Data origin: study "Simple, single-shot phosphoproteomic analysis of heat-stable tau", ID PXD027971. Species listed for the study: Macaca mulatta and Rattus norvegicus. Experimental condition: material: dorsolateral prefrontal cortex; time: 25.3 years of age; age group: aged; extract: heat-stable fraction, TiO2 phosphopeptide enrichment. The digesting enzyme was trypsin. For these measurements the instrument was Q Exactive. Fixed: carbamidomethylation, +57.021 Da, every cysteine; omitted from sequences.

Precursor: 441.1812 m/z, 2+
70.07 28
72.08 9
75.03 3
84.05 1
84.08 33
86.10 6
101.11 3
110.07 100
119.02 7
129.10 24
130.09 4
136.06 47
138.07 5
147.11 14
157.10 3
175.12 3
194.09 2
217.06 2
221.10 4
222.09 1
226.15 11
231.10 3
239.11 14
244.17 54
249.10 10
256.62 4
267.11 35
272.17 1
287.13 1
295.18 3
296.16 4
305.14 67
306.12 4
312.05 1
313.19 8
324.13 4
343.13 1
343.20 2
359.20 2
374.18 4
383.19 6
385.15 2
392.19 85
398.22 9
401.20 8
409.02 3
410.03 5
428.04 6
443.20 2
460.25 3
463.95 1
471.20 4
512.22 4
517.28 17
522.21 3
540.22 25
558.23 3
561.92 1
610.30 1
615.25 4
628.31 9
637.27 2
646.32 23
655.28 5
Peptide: HEGFS[+79.9663]PK
How sure: 0.99
PTMs: phosphorylation on S5; Chemical formula: C36H53N10O14P; Error: -0.2 ppm; Explained intensity: 68%; Backbone bonds with an ion: 5 of 6; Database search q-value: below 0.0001; Stretches of unproven order: H1-E2
Fragment ions: 110.07 (immonium H), 392.19 (precursor-H3PO4^2), 244.17 (y2), 267.11 (b2), 84.08 (immonium K-NH3), 70.07 (immonium P), 540.22 (b5-H3PO4), 129.10 (y1-H2O), 646.32 (y6-H3PO4), 517.28 (y5-H3PO4), 239.11 (a2), 147.11 (y1), 226.15 (y2-H2O), 249.10 (b2-H2O), 313.19 (y3-H3PO4), 615.25 (y5), 130.09 (y1-NH3), 324.13 (b3), 471.20 (b4), 306.12 (b3-H2O), 101.11 (immonium K), 460.25 (y4-H3PO4), 558.23 (y4), 637.27 (b6-H3PO4), 443.20 (a4), 84.05 (immonium E-H2O)